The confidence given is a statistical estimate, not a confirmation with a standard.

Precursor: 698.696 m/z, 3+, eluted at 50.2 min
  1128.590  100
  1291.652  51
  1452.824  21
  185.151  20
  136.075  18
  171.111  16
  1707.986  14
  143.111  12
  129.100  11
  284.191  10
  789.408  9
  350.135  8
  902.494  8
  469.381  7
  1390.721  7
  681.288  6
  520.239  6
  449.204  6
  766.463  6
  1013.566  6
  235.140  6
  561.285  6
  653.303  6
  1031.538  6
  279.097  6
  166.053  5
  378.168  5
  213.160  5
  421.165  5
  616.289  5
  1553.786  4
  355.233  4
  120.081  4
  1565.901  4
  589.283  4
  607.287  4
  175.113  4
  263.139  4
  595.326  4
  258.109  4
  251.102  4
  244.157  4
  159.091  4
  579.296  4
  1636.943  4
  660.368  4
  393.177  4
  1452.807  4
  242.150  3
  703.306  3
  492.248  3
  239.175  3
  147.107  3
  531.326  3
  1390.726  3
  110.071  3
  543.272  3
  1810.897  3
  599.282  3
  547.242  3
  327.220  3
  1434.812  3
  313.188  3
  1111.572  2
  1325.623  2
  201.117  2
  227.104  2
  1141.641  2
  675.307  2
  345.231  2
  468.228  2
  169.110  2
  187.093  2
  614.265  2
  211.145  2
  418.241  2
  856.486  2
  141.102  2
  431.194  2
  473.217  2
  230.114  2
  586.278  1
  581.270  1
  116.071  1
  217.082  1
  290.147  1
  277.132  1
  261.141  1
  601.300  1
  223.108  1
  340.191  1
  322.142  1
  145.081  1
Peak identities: 290.147 -> y2, 418.241 -> y3, 531.326 -> y4, 660.368 -> y5, 789.408 -> y6, 902.494 -> y7, 1031.538 -> y8, 1128.590 -> y9, 1291.652 -> y10, 1390.721 -> y11, 1553.786 -> y12, 1810.897 -> y15, 171.111 -> b2, 355.233 -> b4, 1111.572 -> y9-NH3, 227.104 -> int PE, 251.102 -> int DY-CO, 258.109 -> int AAD, 263.139 -> int YV, 279.097 -> int DY, 350.135 -> int ADY, 378.168 -> int DYV, 449.204 -> int ADYV, 136.075 -> Imm-Y
Possible sequences:
#1 VAIAADYVYPEIEELKDR - secure, 99%
Modified residues: none
Calculated mass: 2093.0681 Da
Bond coverage: 14 of 17
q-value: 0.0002
Peptide ends: one end was not made by the enzyme
Order not fixed by the main ion series: V1-A2, A5-D6, D17-R18

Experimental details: Protease used: trypsin.